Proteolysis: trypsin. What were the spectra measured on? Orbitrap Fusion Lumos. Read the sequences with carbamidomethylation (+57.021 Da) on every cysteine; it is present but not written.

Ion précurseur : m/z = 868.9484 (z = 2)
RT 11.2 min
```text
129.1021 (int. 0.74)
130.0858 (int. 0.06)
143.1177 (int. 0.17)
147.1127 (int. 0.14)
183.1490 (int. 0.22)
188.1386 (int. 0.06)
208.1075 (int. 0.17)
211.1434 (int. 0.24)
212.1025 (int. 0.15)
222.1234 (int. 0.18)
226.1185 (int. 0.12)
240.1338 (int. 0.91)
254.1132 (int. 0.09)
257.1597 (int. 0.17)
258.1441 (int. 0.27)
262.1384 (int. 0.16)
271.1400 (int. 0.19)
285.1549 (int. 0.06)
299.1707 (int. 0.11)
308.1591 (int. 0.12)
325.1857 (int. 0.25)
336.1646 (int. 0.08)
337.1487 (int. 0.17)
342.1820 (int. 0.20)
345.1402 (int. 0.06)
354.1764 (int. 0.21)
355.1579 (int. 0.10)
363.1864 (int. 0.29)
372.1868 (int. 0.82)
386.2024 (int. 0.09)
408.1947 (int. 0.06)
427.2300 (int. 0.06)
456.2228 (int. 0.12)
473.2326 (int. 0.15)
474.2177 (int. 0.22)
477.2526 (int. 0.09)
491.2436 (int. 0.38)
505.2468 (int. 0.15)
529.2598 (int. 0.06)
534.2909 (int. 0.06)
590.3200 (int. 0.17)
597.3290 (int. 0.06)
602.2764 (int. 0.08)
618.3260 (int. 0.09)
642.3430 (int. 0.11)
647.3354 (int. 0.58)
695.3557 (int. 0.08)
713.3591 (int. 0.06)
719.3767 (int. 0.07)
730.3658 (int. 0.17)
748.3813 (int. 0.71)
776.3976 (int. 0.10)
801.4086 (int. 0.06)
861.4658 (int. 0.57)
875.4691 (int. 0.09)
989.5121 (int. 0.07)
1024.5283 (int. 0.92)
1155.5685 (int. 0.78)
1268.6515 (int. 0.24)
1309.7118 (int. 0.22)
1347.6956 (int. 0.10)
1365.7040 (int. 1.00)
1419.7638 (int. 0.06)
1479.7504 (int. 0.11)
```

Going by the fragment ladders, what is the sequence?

The precursor at m/z 868.9484 with charge 2+ has a neutral mass of 1735.882 Da.

Starting from water plus a proton (19.018), the y series reads from the C-terminus:
y1 147.1127: +128.0949 = K
y2 262.1384: +115.0257 = D
y3 363.1864: +101.0480 = T
y4 491.2436: +128.0572 = Q
y? 647.3354: +156.0918 = a gap that could be R, or G + V
y? 748.3813: +101.0459 = T
y? 861.4658: +113.0845 = L/I
y? 1024.5283: +163.0625 = Y
y? 1155.5685: +131.0402 = M
y? 1268.6515: +113.0830 = L/I
y? 1365.7040: +97.0525 = P
y? 1479.7504: +114.0464 = N
Between the last y ion and the whole peptide (MH+): 257.14 = a gap that could be E + K, or R + T

Take a proton (1.007) as the start and read the b series from the N-terminus:
b2 258.1441: +257.1368 = a gap that could be E + K, or R + T
b3 372.1868: +114.0427 = N
b? 713.3591: +341.1723 = a stretch of undetermined residues
b? 989.5121: +276.1530 = a gap that could be L/I + Y

Result: (257.1368 Da)NPLMYLT(156.0918 Da)QTDK, incomplete where a mass is shown. Each L may be isoleucine.

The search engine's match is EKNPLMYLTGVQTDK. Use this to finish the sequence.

257.1368: EK, 257.138 by calculation
156.0918: GV, 156.090 by calculation
Whole peptide: calculated 1735.881 Da, measured 1735.882.

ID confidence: 99%
Labelled peaks: 1365.7040 y12, 1024.5283 y9, 240.1338 b2-H2O, 372.1868 b3, 1155.5685 y10, 129.1021 y1-H2O, 748.3813 y7, 647.3354 y6, 861.4658 y8, 491.2436 y4, 363.1864 y3, 258.1441 b2, 325.1857 int. NPL, 211.1434 int. PL, 1268.6515 y11, 474.2177 y4-NH3, 183.1490 int. PL-CO, 354.1764 b3-H2O, 342.1820 int. PLM, 730.3658 y7-H2O, 262.1384 y2, 212.1025 int. NP, 505.2468 int. PLMY, 473.2326 y4-H2O, 147.1127 y1, 456.2228 int. NPLM, 1479.7504 y13, 355.1579 b3-NH3, 1347.6956 y12-H2O, 386.2024 int. TGVQ, 618.3260 int. PLMYL, 695.3557 b6-H2O, 989.5121 b8, 719.3767 int. PLMYLT, 130.0858 y1-NH3, 408.1947 int. LMY, 713.3591 b6, 285.1549 int. GVQ, 345.1402 int. QTD